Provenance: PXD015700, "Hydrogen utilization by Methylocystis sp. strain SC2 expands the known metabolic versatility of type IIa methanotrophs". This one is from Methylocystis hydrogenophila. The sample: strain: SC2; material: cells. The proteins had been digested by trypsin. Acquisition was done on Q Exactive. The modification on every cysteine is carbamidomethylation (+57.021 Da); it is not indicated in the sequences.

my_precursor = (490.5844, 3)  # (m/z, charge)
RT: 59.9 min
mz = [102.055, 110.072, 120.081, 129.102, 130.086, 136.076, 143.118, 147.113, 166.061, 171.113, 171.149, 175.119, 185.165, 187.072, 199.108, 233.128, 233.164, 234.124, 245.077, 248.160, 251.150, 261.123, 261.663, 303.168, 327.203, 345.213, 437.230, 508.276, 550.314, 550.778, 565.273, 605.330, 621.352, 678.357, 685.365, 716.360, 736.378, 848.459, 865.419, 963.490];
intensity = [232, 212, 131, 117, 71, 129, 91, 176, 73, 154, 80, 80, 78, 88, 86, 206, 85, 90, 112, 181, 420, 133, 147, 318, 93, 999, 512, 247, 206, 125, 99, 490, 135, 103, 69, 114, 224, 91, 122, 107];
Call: LHWLADEPYPTK 99%
Modifications: none
Chemical formula: C70H100N16O19
Precursor error: -2.5 ppm
Share of listed intensity explained: 80%
Bonds covered: 10 of 11
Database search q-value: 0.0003
Observed mass: 1468.731 Da
Ions assigned: immonium E (102.055) | immonium H (110.072) | y1-H2O+ (129.102) | y1-NH3+ (130.086) | immonium Y (136.076) | y1+ (147.113) | int PT-CO (171.113) | int AD (187.072) | int PT (199.108) | int PY-CO (233.128) | int DE (245.077) | y2+ (248.160) | b2+ (251.150) | int PY (261.123) | y5++ (303.168) | y3-H2O+ (327.203) | y3+ (345.213) | b3+ (437.230) | y4+ (508.276) | b4+ (550.314) | y5+ (605.330) | b5+ (621.352) | y6-H2O+ (716.360) | b6+ (736.378) | b7+ (865.419)